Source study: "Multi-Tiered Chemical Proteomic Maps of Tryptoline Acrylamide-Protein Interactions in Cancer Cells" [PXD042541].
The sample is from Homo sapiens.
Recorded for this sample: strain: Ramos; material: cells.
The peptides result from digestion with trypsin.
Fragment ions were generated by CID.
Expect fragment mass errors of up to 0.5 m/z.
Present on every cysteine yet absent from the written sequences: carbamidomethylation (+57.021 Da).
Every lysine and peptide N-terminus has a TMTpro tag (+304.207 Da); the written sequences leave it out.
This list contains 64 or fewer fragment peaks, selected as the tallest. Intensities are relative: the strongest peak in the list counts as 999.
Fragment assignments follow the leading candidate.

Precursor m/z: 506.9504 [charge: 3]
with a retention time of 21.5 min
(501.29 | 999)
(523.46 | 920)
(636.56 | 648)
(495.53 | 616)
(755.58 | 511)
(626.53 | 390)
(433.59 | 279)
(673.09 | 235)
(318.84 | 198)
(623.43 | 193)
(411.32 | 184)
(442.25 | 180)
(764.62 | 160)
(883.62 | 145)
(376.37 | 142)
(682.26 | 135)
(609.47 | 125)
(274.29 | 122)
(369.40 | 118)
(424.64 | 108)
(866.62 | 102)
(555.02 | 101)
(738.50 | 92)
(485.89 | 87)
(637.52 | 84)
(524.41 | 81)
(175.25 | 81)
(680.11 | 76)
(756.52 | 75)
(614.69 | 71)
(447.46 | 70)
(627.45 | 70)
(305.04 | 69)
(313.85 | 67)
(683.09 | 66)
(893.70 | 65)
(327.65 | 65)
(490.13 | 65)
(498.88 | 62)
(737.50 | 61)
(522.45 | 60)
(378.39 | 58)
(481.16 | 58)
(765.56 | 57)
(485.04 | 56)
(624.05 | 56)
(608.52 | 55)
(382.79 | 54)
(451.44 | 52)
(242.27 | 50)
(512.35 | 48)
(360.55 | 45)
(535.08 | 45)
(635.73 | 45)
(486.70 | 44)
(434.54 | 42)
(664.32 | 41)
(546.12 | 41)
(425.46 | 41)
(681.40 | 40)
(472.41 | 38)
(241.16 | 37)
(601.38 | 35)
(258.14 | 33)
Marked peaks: 175.25 y1, 274.29 y2, 411.32 y3, 512.35 y4, 626.53 y5, 313.85 y5++, 755.58 y6, 378.39 y6++, 883.62 y7, 442.25 y7++, 498.88 y8++, 376.37 b1, 523.46 b2, 636.56 b3, 318.84 b3++, 764.62 b4, 893.70 b5, 447.46 b5++, 555.02 b7++, 623.43 b8++, 673.09 b9++, 609.47 y5-NH3, 737.50 y6-H2O, 738.50 y6-NH3, 369.40 y6-H2O++, 433.59 y7-H2O++, 495.53 a2 or b6-H2O++, 501.29 prec-H2O+++, 524.41 b2 iso1, 627.45 y5 iso1, 637.52 b3 iso1, 756.52 y6 iso1, 765.56 b4 iso1
Sequence: AFLQENTHVR (prob. 99%)
Formula: C61[13C]7H108N18[15N]2O19; Theoretical neutral mass: 1517.8275 Da; Error: +1.2 ppm; Matched intensity: 80%; Order taken from the database: none